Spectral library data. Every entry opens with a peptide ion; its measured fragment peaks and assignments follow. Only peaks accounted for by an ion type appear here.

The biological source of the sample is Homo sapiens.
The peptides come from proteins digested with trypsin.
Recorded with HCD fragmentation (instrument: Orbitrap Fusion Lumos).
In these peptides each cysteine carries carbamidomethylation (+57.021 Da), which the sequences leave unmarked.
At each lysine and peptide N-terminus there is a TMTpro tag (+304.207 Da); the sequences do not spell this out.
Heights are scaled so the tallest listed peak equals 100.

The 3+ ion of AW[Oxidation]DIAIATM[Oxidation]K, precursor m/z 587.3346
(157.133 5) [IA-CO internal]
(185.128 2) [IA internal]
(267.682 8) [y2-CH4SO 2+]
(299.681 10) [y2 2+]
(305.214 7) [intact tag]
(318.108 2) [W[Oxidation]D internal]
(318.205 6) [y3-CH4SO 2+]
(341.199 2) [y3-H2O 2+]
(348.256 3) [a1]
(350.205 11) [y3 2+]
(353.724 2) [y4-CH4SO 2+]
(376.251 31) [b1]
(376.718 9) [y4-H2O 2+]
(385.724 2) [y4 2+]
(433.260 3) [y5-H2O 2+]
(451.320 44) [y1]
(534.357 16) [y2-CH4SO]
(578.325 10) [b2]
(598.355 19) [y2]
(635.404 22) [y3-CH4SO]
(675.341 3) [b3-H2O]
(693.352 100) [b3]
(699.402 22) [y3]
(706.441 21) [y4-CH4SO]
(752.429 6) [y4-H2O]
(770.439 17) [y4]
(778.442 4) [a4]
(788.425 3) [b4-H2O]
(806.436 34) [b4]
(819.525 4) [y5-CH4SO]
(849.478 4) [a5]
(859.462 5) [b5-H2O]
(877.473 91) [b5]
(883.523 2) [y5]
(962.562 2) [a6]
(990.556 9) [b6]
(1061.593 2) [b7]
Conf.: strong